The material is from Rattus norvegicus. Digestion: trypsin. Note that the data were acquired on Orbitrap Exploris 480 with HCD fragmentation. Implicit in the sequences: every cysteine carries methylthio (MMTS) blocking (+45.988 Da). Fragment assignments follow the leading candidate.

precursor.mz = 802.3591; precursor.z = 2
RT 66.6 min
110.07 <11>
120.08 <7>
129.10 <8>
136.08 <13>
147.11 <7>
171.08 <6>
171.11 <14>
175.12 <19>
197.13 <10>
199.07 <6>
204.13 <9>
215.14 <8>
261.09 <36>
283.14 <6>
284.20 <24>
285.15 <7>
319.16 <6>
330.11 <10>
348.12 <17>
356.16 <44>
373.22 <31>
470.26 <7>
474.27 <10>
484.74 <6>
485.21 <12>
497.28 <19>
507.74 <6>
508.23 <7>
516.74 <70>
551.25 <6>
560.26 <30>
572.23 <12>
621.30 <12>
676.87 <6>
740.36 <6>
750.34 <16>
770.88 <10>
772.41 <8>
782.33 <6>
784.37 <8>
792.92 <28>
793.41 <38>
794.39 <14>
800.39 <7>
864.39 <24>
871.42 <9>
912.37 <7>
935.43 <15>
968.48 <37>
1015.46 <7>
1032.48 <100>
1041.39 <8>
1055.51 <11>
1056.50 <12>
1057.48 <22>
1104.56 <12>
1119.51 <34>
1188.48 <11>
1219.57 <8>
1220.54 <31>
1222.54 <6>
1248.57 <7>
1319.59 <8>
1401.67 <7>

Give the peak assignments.
y1 +R 175.12
y3 +PT 373.22
y4 +T 474.27
y5 +M[Oxidation] 621.30
y6 +E 750.34
y7 +N 864.39
y8 +A 935.43
y9 +P 1032.48
y9++ 516.74
y10 +S 1119.51
y10++ 560.26
b3 +[Gln->pyro-Glu]-QLM 356.16
b4 +E 485.21
b5 +S 572.23
y7-CH4SO 800.39
y8-CH4SO 871.42
y9-CH4SO 968.48
y9-CH4SO++ 484.74
y9-H2O++ 507.74
y9-NH3++ 508.23
y10-CH4SO 1055.51
y10-H2O++ 551.25
a2 197.13
internal-ME 261.09
internal-PAN 283.14
internal-MES-H2O 330.11
internal-MES 348.12

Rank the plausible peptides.
1. [Gln->pyro-Glu]-QLMESPANEM[Oxidation]TPTR (prob. 99%)

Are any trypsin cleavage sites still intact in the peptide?
None present.

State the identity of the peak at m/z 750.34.
m/z: 750.34 | Ion: y6 | Description: the last 6 residues (EMTPTR), charge 1+

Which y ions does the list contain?
y1, y3, y4, y5, y6, y7, y8, y9 and y10.

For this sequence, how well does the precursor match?
The deviation from the calculated m/z of 802.3582 is +1.2 ppm.